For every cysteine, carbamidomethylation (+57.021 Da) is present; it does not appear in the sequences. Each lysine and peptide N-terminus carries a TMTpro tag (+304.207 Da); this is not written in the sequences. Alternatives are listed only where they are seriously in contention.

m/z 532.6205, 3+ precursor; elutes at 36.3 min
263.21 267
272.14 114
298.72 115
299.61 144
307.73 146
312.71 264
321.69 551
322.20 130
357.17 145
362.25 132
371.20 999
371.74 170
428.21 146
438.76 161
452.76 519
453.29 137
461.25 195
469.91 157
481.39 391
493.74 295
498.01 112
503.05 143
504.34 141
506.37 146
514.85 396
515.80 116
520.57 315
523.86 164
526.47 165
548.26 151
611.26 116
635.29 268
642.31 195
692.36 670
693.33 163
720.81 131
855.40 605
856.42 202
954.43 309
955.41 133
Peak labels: 461.25 -> y4, 548.26 -> y5 +S, 635.29 -> y6 +S, 692.36 -> y7 +G, 855.40 -> y8 +Y, 428.21 -> y8++, 954.43 -> y9 +V, 272.14 -> b2++ +HT, 642.31 -> b3 +V, 321.69 -> b3++, 371.20 -> b4++ +V, 452.76 -> b5++ +Y, 481.39 -> b6++ +G, 693.33 -> y7 isotope, 856.42 -> y8 isotope, 955.41 -> y9 isotope
Possible peptides:
#1 HTVVYGSSANTR (prob. 99%)
Calculated monoisotopic mass: 1594.8388 Da; Precursor error: +0.5 ppm; Bonds covered: 7 of 11; Stretches of unproven order: H1-T2, A9-R12

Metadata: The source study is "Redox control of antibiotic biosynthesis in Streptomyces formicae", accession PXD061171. Species sampled: Streptomyces formicae. Experimental condition: material: whole-cell biomass; medium: SFM agar; time: 5 days growth. Digestion: trypsin. Setup: Orbitrap Eclipse, CID. Fragments were measured at unit resolution, so match them within 0.5 m/z.